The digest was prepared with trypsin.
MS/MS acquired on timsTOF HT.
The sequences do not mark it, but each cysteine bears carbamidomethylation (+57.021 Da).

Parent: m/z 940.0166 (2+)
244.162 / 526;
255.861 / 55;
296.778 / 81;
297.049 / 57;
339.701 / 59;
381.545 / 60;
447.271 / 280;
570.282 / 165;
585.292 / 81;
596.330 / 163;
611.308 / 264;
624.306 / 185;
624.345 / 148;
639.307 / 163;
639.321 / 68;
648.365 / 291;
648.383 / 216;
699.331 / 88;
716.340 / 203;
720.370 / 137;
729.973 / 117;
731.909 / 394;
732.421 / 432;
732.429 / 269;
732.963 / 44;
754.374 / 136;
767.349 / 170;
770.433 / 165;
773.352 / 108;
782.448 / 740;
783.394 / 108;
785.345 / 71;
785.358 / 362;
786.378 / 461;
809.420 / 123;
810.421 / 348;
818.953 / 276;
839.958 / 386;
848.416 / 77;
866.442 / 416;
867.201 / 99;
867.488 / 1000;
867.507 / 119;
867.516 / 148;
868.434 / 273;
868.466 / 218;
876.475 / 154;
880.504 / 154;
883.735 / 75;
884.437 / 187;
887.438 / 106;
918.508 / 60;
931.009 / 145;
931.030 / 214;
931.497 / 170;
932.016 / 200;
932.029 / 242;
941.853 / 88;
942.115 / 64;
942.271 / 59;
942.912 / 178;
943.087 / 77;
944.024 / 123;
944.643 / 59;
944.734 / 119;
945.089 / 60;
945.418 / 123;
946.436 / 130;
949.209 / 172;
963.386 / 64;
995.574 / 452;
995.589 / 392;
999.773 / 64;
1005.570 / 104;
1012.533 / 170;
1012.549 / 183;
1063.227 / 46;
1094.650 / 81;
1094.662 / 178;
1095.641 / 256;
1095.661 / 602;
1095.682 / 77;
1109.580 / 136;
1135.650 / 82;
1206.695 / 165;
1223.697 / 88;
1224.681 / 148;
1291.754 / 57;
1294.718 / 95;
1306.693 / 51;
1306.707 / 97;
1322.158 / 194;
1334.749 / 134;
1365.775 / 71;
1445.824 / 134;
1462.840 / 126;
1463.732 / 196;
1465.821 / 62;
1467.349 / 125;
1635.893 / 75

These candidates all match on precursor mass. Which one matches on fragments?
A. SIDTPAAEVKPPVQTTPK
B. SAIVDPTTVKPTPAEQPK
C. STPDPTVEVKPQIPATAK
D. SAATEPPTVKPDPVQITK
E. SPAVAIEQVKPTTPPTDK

The answer is A.

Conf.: 0.99
Interpreted peaks: 867.488 is y8 | 782.448 is y15(2+) | 244.162 is y2 | 866.442 is b9-H2O | 731.909 is y14(2+) | 995.589 is y9 | 839.958 is y16(2+) | 785.358 is b8 | 884.437 is b9 | 1094.662 is y10 | 767.349 is b8-H2O | 931.497 is prec-NH3(2+) | 1012.533 is b10 | 770.433 is y7 | 1206.695 is y11-NH3 | 931.009 is prec-H2O(2+) | 1109.580 is b11 | 1445.824 is y14-NH3 | 1462.840 is y14 | 809.420 is b16-H2O(2+) | 1294.718 is y12 | 1223.697 is y11 | 585.292 is b6 | 1365.775 is y13